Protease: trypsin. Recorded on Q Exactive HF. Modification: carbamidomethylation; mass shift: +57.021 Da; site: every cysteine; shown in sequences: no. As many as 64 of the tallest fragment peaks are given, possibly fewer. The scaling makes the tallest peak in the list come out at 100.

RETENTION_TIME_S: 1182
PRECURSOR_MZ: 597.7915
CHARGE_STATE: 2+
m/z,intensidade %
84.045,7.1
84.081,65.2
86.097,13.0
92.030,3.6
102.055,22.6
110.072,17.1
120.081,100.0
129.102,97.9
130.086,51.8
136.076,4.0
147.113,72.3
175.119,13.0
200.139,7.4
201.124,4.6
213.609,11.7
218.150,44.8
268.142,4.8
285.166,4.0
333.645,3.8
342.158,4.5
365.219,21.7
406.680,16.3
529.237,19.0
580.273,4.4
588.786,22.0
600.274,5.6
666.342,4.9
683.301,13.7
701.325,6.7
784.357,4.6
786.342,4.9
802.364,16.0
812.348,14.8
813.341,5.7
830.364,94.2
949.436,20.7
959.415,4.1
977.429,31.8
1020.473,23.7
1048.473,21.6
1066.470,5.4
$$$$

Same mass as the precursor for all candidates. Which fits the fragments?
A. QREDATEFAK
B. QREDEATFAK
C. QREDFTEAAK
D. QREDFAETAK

A, that is, QREDATEFAK. Matching b and y ions: 11 for A, 9 for B, 7 for C and 7 for D.

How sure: near certain
What each peak is:
immonium E-H2O: 84.045
immonium K-NH3: 84.081
immonium E: 102.055
immonium F: 120.081
y1-H2O: 129.102
y1-NH3: 130.086
y1: 147.113
y2-H2O: 200.139
y2-NH3: 201.124
y2: 218.150
b2-NH3: 268.142
b2: 285.166
b6-H2O++: 342.158
y3: 365.219
b7-H2O++: 406.680
b4: 529.237
prec-H2O++: 588.786
b5: 600.274
y6: 666.342
b6: 701.325
b7-H2O: 812.348
b7-NH3: 813.341
b7: 830.364
a8: 949.436
b8-H2O: 959.415
b8: 977.429
a9: 1020.473
b9: 1048.473